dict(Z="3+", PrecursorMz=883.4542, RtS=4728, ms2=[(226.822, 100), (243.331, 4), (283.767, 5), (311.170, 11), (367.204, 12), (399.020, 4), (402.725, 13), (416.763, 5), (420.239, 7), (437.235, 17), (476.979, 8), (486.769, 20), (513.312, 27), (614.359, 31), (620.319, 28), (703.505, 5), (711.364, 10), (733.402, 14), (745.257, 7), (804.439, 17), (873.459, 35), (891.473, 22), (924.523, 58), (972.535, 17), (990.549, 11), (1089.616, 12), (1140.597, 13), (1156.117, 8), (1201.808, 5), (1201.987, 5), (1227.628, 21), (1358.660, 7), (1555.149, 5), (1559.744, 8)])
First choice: (tmtpro)-DAELASVVSNMSSEPNVTPQIR
Confidence in the match: 0.99
Modifications: a TMTpro tag on the N-terminus | Formula: C105[13C]7H187N29[15N]2O40S | Theoretical neutral mass: 2647.3448 Da | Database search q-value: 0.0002
Peak identities:
- y8, 924.523
- b6-18, 873.459
- y5, 614.359
- b3, 620.319
- y4, 513.312
- b6, 891.473
- y11, 1227.628
- b7-18, 972.535
- b5, 804.439
- b4, 733.402
- y10, 1140.597
- b8, 1089.616
- int PNV, 311.170
- y14, 1559.744
- b1, 420.239
- y12, 1358.660

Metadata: Digestion protease: trypsin. Instrument used: Orbitrap Fusion Lumos.